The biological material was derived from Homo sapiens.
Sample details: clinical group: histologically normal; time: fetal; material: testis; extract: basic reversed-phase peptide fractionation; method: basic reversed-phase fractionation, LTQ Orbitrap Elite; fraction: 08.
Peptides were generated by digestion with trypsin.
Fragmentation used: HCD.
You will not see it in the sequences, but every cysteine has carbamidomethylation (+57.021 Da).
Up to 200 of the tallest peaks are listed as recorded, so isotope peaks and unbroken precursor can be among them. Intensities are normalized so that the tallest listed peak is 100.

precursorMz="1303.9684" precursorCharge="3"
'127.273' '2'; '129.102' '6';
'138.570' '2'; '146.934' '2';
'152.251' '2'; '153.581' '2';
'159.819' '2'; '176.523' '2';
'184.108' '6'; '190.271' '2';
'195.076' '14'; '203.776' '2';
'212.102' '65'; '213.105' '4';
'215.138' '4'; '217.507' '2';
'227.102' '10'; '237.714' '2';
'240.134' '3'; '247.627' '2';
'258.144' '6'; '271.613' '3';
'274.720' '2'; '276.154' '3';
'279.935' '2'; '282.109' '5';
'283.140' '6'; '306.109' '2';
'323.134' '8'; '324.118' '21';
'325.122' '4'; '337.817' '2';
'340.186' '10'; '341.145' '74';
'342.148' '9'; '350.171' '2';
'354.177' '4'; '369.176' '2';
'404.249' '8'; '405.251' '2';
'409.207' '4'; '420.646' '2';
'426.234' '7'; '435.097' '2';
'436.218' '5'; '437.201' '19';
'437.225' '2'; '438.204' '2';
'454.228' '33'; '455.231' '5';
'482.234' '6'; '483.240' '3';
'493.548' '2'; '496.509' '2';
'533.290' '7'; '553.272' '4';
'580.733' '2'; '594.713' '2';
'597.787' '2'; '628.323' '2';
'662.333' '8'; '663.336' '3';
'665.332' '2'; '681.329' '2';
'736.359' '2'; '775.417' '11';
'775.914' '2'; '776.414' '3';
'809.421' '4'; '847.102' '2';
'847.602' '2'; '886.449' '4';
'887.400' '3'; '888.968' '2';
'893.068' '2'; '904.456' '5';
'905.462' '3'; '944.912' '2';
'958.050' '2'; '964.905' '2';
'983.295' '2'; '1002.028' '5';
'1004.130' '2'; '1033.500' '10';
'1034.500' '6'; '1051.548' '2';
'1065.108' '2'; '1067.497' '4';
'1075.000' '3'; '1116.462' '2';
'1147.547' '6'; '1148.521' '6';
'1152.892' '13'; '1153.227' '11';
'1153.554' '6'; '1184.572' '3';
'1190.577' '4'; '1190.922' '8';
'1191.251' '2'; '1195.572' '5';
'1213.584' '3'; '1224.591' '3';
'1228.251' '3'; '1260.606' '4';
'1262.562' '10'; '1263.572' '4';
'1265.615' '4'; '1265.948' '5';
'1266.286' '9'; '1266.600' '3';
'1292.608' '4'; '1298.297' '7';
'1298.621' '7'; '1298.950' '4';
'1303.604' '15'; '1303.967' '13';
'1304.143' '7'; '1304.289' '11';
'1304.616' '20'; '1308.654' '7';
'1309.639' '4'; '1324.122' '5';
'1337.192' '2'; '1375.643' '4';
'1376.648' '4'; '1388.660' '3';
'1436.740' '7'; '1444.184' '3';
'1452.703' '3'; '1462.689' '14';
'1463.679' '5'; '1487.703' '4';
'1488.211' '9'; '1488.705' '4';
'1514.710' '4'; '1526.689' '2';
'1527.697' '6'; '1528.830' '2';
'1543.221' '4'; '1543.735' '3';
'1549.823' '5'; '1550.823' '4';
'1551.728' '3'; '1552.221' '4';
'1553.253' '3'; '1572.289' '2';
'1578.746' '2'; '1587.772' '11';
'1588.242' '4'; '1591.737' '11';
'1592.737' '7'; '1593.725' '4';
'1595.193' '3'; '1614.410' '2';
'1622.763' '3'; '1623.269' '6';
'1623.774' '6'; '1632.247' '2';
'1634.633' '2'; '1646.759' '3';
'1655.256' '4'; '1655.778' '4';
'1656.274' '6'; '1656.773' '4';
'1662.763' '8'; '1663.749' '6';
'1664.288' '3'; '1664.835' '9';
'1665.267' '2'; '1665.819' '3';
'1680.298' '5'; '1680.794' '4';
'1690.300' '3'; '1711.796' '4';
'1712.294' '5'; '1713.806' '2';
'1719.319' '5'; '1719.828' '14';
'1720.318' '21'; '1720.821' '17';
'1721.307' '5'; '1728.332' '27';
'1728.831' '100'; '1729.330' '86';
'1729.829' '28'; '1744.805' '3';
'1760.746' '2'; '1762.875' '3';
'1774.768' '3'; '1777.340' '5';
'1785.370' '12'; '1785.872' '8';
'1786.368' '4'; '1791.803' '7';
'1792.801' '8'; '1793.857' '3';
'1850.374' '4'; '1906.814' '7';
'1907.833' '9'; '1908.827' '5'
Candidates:
#1 NPELPNAAQAQKEEQ(deam)LKIDEAESLNDEELEEKEK (0.75)
#2 NPELPNAAQAQ(deam)KEEQLKIDEAESLNDEELEEKEK (0.15)
Species: Homo sapiens | Observed mass: 3908.883 Da
Fragment assignments (top candidate): 129.10 [y1-H2O+] | 184.11 [a2+] | 195.08 [b2-NH3+] | 212.10 [b2+] | 213.11 [b2+ iso1] | 227.10 [int PE] | 258.14 [y2-H2O+] | 276.15 [y2+] | 283.14 [int PNA] | 323.13 [b3-H2O+] | 324.12 [b3-NH3+] | 325.12 [b3-NH3+ iso1] | 340.19 [int PEL] | 341.15 [b3+] | 342.15 [b3+ iso1] | 354.18 [int PNAA] | 404.25 [y3+] | 405.25 [y3+ iso1] | 426.23 [a4+] | 436.22 [b4-H2O+] | 437.20 [b4-NH3+] | 437.23 [b4-H2O+ iso1] | 438.20 [b4-NH3+ iso1] | 454.23 [b4+] | 455.23 [b4+ iso1] | 482.23 [int PNAAQ] | 483.24 [int PNAAQ iso1] | 533.29 [y4+] | 553.27 [int PNAAQA] | 662.33 [y5+] | 663.34 [y5+ iso1] | 736.36 [b7+] | 775.42 [y6+] | 776.41 [y6+ iso1] | 886.45 [y7-H2O+] | 887.40 [y15-H2O++] | 904.46 [y7+] | 905.46 [y7+ iso1] | 944.91 [y16-H2O++] | 1033.50 [y8+] | 1034.50 [y8+ iso1] | 1148.52 [y9+] | 1190.58 [y31+++] | 1195.57 [y20++] | 1224.59 [b22++] | 1262.56 [y10+] | 1263.57 [y10+ iso1] | 1265.95 [y33+++] | 1266.29 [y33+++ iso1] | 1375.64 [y11+] | 1376.65 [y11+ iso1] | 1388.66 [y23++] | 1444.18 [y24-NH3++] | 1452.70 [y24++] | 1462.69 [y12+] | 1488.21 [y25++] | 1488.71 [y25++ iso1] | 1543.22 [y26-H2O++] | 1543.74 [y26-H2O++ iso1] | 1578.75 [y27-H2O++] | 1587.77 [y27++] | 1591.74 [y13+] | 1592.74 [y13+ iso1] | 1662.76 [y14+] | 1680.30 [y29++] | 1680.79 [y29++ iso1] | 1719.83 [y30-H2O++] | 1720.32 [y30-H2O++ iso1] | 1720.82 [y30-H2O++ iso2] | 1728.83 [y30++] | 1729.33 [y30++ iso1] | 1729.83 [y30++ iso2] | 1744.81 [b31-H2O++] | 1774.77 [y15-NH3+] | 1785.37 [y31++] | 1785.87 [y31++ iso1] | 1786.37 [y31++ iso2] | 1791.80 [y15+] | 1792.80 [y15+ iso1] | 1906.81 [y16+] | 1907.83 [y16+ iso1] | 1908.83 [y16+ iso2]